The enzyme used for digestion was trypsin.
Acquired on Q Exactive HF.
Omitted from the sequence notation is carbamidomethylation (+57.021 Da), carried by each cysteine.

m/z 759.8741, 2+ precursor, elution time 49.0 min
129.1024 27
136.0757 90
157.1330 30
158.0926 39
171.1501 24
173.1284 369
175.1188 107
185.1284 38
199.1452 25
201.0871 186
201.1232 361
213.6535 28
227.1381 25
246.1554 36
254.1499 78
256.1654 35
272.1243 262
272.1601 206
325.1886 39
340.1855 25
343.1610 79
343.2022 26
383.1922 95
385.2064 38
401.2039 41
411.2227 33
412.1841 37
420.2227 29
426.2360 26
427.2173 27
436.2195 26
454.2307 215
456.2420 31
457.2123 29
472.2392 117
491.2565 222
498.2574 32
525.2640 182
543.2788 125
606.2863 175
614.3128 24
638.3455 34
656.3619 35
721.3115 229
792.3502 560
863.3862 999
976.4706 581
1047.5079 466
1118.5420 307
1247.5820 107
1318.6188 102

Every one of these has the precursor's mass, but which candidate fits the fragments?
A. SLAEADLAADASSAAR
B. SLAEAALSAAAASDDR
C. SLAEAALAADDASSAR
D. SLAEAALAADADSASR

Candidate C, SLAEAALAADDASSAR.

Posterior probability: 99%
Fragment ions: 157.1330 = internal-LA-CO, 158.0926 = y1-NH3, 173.1284 = a2, 175.1188 = y1, 185.1284 = internal-LA, 201.0871 = internal-AE, 201.1232 = b2, 246.1554 = y2, 254.1499 = b3-H2O, 256.1654 = internal-AAL, 272.1243 = internal-AEA, 272.1601 = b3, 343.1610 = internal-AEAA, 383.1922 = b4-H2O, 385.2064 = internal-LAEA, 401.2039 = b4, 420.2227 = y4, 454.2307 = b5-H2O, 472.2392 = b5, 491.2565 = y5, 525.2640 = b6-H2O, 543.2788 = b6, 606.2863 = y6, 638.3455 = b7-H2O, 656.3619 = b7, 721.3115 = y7, 792.3502 = y8, 863.3862 = y9, 976.4706 = y10, 1047.5079 = y11, 1118.5420 = y12, 1247.5820 = y13, 1318.6188 = y14